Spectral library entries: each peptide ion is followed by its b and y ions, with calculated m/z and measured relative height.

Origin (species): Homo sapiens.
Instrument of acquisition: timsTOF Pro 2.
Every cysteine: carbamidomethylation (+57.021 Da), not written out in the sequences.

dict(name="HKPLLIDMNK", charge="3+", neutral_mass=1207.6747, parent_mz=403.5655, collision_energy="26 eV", m_z=np.array([507.223, 620.307, 363.214, 476.298, 295.195, 409.250, 392.196, 589.382]), i=np.array([100, 93, 76, 73, 68, 35, 32, 17]), annotation=["y4", "y5", "b3", "b4", "b5(2+)", "b7(2+)", "y3", "b5"])

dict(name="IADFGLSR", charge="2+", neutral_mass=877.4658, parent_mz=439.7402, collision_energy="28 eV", m_z=np.array([579.325, 432.257, 694.352, 765.389, 300.155, 375.235, 262.151]), i=np.array([100, 90, 74, 44, 29, 21, 9]), annotation=["y5", "y4", "y6", "y7", "b3", "y3", "y2"])

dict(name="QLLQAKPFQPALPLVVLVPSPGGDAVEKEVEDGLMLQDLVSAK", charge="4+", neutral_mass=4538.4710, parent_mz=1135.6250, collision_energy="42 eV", m_z=np.array([822.995, 1292.644, 682.425, 1174.650, 1342.178, 1222.694, 978.606, 872.530, 1200.602, 929.072, 716.919, 1335.778, 1398.720, 1054.604, 1448.255]), i=np.array([100, 100, 94, 92, 77, 60, 58, 53, 48, 45, 42, 37, 37, 16, 16]), annotation=["b15(2+)", "y25(2+)", "b6", "y11", "y26(2+)", "b11", "b18(2+)", "b16(2+)", "y23(2+)", "b17(2+)", "b13(2+)", "b12", "y27(2+)", "b9", "y28(2+)"])

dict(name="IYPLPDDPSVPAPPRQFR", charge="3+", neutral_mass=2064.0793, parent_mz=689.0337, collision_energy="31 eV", m_z=np.array([846.447, 626.352, 800.453, 484.775, 277.155, 894.973, 683.865, 741.378, 374.207, 789.905, 872.457, 968.542]), i=np.array([100, 84, 51, 50, 49, 48, 47, 44, 33, 11, 10, 10]), annotation=["y15(2+)", "y11(2+)", "y6", "y8(2+)", "b2", "y16(2+)", "y12(2+)", "y13(2+)", "b3", "y14(2+)", "b16(2+)", "y8"])

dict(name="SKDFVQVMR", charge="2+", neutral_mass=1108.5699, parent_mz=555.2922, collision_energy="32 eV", m_z=np.array([894.450, 533.286, 632.355, 779.423, 405.228, 577.298, 705.357, 331.161]), i=np.array([100, 72, 57, 54, 43, 34, 27, 17]), annotation=["y7", "y4", "y5", "y6", "y3", "b5", "b6", "b3"])

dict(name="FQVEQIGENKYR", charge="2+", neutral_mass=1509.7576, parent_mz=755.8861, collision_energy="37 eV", m_z=np.array([276.134, 766.384, 1136.569, 375.203, 1007.527, 632.304, 466.277, 879.468, 580.320, 504.245, 709.363, 1045.495, 338.182, 1336.653, 1235.638, 1173.590]), i=np.array([100, 81, 55, 51, 45, 40, 37, 33, 28, 25, 20, 20, 18, 18, 10, 8]), annotation=["b2", "y6", "y9", "b3", "y8", "b5", "y3", "y7", "y4", "b4", "y5", "b9", "y2", "b11", "y10", "b10"])

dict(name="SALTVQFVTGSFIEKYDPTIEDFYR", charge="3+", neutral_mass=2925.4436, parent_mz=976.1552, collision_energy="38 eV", m_z=np.array([1040.997, 1164.065, 272.160, 520.756, 1277.629, 918.446, 578.269, 947.520, 990.473, 1090.531, 1318.595, 600.335, 1228.094, 943.452, 373.208, 485.251, 1040.505]), i=np.array([100, 89, 87, 80, 77, 69, 51, 51, 40, 40, 37, 31, 20, 17, 16, 16, 16]), annotation=["y17(2+)", "y19(2+)", "b3", "y8(2+)", "y21(2+)", "y14(2+)", "y9(2+)", "b9", "y16(2+)", "y18(2+)", "y10", "b6", "y20(2+)", "y7", "b4", "y3", "y8"])

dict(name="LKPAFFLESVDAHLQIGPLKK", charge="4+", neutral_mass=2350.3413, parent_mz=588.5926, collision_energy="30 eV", m_z=np.array([659.896, 485.345, 703.412, 517.329, 610.362, 542.366, 704.413, 275.208, 767.933, 783.509, 655.450, 339.239, 557.345, 896.593]), i=np.array([100, 82, 78, 67, 67, 62, 55, 52, 51, 24, 23, 11, 11, 11]), annotation=["y12(2+)", "y4", "y13(2+)", "y9(2+)", "y11(2+)", "y5", "b6", "y2", "y14(2+)", "y7", "y6", "b3", "b5", "y8"])

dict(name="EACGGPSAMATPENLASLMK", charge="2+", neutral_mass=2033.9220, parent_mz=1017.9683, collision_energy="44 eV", m_z=np.array([1463.723, 1174.614, 659.245, 1002.529, 861.323, 1033.408, 478.269, 1103.577, 1644.699, 932.360, 1305.654]), i=np.array([100, 98, 93, 66, 64, 61, 25, 25, 25, 23, 23]), annotation=["y14", "y11", "b7", "y9", "b9", "b11", "y4", "y10", "b17", "b10", "y12"])

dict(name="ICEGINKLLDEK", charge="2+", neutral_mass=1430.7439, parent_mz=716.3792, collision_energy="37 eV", m_z=np.array([391.182, 460.186, 403.165, 504.266, 276.155, 1158.636, 1029.594, 617.350, 815.408, 859.488, 1041.576, 1318.667, 928.492, 274.122, 1156.603, 972.572]), i=np.array([100, 89, 86, 82, 74, 67, 64, 60, 60, 41, 40, 34, 33, 16, 16, 15]), annotation=["y3", "b4", "b3", "y4", "y2", "y10", "y9", "y5", "b7", "y7", "b9", "y11", "b8", "b2", "b10", "y8"])

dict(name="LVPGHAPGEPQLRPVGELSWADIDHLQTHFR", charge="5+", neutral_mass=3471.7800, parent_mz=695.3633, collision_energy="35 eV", m_z=np.array([676.839, 575.330, 469.751, 1401.209, 641.320, 1281.633, 813.395, 1166.607, 688.353, 459.246, 1061.029, 583.807, 938.495, 858.447, 867.968, 962.969, 560.294, 769.879, 1352.671, 322.187, 801.437, 1053.522]), i=np.array([100, 91, 53, 49, 46, 44, 39, 39, 37, 36, 34, 33, 33, 24, 23, 23, 22, 22, 22, 11, 11, 10]), annotation=["y11(2+)", "b6", "y7(2+)", "y24(2+)", "y10(2+)", "y10", "y13(2+)", "y9", "y5", "y3", "y18(2+)", "y9(2+)", "y7", "b9", "b17(2+)", "y16(2+)", "y4", "y12(2+)", "y11", "y2", "y6", "y8"])

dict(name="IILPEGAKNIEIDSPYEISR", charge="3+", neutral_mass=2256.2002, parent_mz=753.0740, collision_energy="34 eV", m_z=np.array([604.793, 375.235, 262.151, 959.481, 382.701, 764.394, 426.217, 966.453, 1178.678, 340.259, 936.551, 1049.635, 1435.706, 504.278, 851.426, 1079.537, 1016.023]), i=np.array([100, 98, 96, 96, 94, 85, 65, 50, 48, 44, 44, 44, 44, 23, 23, 23, 21]), annotation=["y10(2+)", "y3", "y2", "y17(2+)", "y6(2+)", "y6", "y7(2+)", "y8", "b11", "b3", "b9", "b10", "y12", "y4", "y7", "y9", "y18(2+)"])

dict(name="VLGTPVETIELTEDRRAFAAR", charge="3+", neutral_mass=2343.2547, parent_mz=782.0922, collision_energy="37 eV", m_z=np.array([481.768, 1123.100, 270.181, 653.355, 938.997, 905.489, 889.463, 987.524, 371.229, 1066.558, 424.254, 824.942, 847.501, 1038.048, 696.393, 535.299]), i=np.array([100, 100, 95, 91, 83, 80, 70, 67, 62, 59, 56, 56, 55, 42, 19, 16]), annotation=["y8(2+)", "y20(2+)", "b3", "y11(2+)", "y16(2+)", "b16(2+)", "y15(2+)", "y17(2+)", "b4", "y19(2+)", "y7(2+)", "y14(2+)", "y7", "y18(2+)", "b7", "y5"])

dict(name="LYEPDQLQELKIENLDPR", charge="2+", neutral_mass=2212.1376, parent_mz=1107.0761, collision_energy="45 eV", m_z=np.array([272.172, 856.452, 1229.605, 1599.826, 1097.631, 743.368, 1470.784, 1116.521]), i=np.array([100, 26, 13, 12, 12, 7, 6, 6]), annotation=["y2", "y7", "b10", "b13", "y9", "y6", "b12", "b9"])